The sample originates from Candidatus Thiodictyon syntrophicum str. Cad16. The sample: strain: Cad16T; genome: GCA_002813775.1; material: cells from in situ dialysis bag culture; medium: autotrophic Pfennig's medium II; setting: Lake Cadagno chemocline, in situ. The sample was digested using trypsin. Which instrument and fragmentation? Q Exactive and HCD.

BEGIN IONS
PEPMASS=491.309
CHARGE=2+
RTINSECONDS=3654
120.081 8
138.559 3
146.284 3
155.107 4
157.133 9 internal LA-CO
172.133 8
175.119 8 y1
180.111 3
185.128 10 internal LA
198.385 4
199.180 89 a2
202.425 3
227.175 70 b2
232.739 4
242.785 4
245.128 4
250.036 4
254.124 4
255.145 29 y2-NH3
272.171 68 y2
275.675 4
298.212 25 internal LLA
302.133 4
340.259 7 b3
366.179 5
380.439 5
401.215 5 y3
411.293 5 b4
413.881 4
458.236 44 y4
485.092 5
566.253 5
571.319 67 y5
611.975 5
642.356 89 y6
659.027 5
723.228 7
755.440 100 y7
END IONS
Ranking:
* LLLAIGEPR, 0.99
Theoretical neutral mass: 980.6019 Da
Source protein: PrkA family serine protein kinase (THSYN_07025, A0A2K8U558)
Position in protein: 42-50
Species: Candidatus Thiodictyon
Precursor neutral mass: 980.603 Da
Residues the ladder does not order: none